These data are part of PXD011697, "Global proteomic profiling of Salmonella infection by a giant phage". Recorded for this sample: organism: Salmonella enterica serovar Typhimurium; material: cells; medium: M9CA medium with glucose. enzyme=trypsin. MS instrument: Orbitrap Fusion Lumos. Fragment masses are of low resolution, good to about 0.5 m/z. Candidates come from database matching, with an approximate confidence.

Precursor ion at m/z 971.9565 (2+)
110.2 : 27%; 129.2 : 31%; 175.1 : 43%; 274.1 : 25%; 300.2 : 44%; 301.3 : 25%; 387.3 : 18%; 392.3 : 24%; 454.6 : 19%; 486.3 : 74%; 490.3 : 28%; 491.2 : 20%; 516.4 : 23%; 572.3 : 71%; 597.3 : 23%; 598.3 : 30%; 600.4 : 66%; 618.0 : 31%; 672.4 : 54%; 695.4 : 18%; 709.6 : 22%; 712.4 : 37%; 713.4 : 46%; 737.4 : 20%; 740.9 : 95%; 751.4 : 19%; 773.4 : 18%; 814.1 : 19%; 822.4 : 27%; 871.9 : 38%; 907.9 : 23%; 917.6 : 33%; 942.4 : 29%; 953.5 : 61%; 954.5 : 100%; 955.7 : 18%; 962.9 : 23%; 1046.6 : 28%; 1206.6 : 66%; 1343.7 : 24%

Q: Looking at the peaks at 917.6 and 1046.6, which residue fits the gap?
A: Spacing 129.0 -> glutamate (E), residue mass 129.0.

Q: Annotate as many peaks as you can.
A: {"y1 +R": 175.1, "y2 +V": 274.1, "y3 +L": 387.3, "y4 +E": 516.4, "y6 +KE": 773.4, "y8 +GS": 917.6, "y9 +E": 1046.6, "y10 +C[+57.0215]": 1206.6, "y11 +H": 1343.7, "y11 2+": 672.4, "y12 2+ +H": 740.9, "y13 2+ +Y": 822.4, "y14 2+ +V": 871.9, "b3 +AEV": 300.2, "b5 +YH": 600.4, "b6 +H": 737.4, "a5": 572.3, "precursor-H2O 2+": 962.9, "Imm-H": 110.2}

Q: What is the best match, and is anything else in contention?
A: AEVYHHC[+57.0215]EGSKEELVR
ID confidence: 99%

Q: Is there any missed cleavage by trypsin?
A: Uncut after K11; total 1.

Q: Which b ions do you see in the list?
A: b3, b5 and b6.